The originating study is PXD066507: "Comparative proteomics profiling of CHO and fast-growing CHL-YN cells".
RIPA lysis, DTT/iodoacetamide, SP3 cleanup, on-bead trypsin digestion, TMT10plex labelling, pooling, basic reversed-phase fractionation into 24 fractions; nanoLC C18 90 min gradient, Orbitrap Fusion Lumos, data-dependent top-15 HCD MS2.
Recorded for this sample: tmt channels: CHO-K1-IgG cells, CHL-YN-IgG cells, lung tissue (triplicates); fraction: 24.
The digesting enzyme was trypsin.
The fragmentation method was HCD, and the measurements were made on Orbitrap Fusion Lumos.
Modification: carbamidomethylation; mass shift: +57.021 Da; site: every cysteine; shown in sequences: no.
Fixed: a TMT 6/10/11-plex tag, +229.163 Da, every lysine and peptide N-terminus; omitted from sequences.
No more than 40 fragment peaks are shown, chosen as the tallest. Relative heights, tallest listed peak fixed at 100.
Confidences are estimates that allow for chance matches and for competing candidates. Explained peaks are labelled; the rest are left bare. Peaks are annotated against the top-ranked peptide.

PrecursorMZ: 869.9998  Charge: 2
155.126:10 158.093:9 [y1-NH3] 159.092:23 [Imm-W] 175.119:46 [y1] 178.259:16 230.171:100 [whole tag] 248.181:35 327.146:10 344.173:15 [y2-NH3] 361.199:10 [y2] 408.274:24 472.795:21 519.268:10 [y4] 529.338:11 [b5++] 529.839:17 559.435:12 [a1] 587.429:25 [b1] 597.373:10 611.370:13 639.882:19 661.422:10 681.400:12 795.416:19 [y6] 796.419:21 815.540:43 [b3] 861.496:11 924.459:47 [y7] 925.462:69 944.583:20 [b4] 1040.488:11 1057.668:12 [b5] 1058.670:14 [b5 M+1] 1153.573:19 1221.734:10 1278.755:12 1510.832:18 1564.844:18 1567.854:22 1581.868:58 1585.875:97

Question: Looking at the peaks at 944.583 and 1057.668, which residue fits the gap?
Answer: The difference is 113.085, which corresponds to leucine or isoleucine (L/I), residue mass 113.084.

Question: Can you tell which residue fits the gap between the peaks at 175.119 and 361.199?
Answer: That is a gap of 186.080, so it matches tryptophan (W) (residue mass 186.079).

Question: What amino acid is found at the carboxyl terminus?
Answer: Arginine, written R.

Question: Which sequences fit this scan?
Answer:
- KLDELYGTWR, 0.99

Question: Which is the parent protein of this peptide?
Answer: Large ribosomal subunit protein uL4 (Rpl4, A0A9J7FZF7), residues 259 to 268.